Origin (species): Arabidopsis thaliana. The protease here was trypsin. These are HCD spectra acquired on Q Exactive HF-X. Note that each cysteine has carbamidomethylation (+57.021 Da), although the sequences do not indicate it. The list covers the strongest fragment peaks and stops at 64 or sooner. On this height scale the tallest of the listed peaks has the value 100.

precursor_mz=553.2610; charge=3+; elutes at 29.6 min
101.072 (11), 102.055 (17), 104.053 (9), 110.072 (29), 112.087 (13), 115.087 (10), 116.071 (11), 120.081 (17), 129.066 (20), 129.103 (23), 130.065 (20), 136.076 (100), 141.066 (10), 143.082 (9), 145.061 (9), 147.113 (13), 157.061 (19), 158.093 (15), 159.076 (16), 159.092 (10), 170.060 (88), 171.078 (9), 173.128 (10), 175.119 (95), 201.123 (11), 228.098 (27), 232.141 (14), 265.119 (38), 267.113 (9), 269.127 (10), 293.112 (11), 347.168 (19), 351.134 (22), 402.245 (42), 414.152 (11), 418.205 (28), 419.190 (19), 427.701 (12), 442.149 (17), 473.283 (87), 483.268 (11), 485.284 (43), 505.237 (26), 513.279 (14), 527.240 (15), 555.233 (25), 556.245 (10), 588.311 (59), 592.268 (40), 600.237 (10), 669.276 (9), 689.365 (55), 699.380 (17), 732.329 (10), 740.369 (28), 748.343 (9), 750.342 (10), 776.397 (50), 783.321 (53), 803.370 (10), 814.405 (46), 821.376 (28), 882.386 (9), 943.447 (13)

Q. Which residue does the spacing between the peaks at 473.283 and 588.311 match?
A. It works out to 115.028, which fits asparagine (N) with deamidation (residue mass 115.027).

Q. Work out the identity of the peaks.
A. 175.119 is y1 +R | 402.245 is y4 +GGL | 473.283 is y5 +A | 588.311 is y6 +N(+0.98) | 689.365 is y7 +T | 776.397 is y8 +S | 145.061 is b2 +GS | 442.149 is b4 +CH | 555.233 is b5 +I | 669.276 is b7 +GG | 783.321 is b8 +N | 882.386 is b9 +V | 158.093 is y1-NH3 | 414.152 is a4 | 527.240 is a5 | 110.072 is H immonium | 112.087 is R-NH3 immonium

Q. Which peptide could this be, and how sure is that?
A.
1. GSCHIGGNVSTN(+0.98)AGGLR: 99%